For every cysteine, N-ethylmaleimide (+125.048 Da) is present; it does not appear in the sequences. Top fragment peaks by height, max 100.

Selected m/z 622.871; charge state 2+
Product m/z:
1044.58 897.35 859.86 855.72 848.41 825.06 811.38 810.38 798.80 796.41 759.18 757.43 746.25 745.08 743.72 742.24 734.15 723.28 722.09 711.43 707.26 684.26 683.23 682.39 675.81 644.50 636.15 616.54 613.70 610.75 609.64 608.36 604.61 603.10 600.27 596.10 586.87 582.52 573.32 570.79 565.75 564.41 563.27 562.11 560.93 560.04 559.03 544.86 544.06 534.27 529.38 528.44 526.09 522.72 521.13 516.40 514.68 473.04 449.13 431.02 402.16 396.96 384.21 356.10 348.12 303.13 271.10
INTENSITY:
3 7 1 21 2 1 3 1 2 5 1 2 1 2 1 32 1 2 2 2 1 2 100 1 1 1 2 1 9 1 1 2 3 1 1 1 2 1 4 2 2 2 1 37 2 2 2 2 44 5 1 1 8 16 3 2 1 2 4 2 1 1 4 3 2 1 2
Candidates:
1. SLFTIPIANIR [secure, 99%]
Modifications: none; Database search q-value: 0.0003
Peaks accounted for: 683.23 y_6, 544.06 b_5-H2O, 562.11 b_5, 522.72 y_9++, 613.70 p-H2O++, 897.35 y_8, 796.41 y_7, 534.27 a_5, 384.21 y_3-H2O, 449.13 b_4, 1044.58 y_9, 431.02 b_4-H2O, 348.12 b_3, 684.26 y_6 isotope, 563.27 b_5 isotope

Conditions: Enzyme: trypsin. Instrument used: Orbitrap Fusion Lumos. Fragmentation used: CID. MS2 resolution: low (0.5 m/z tolerance).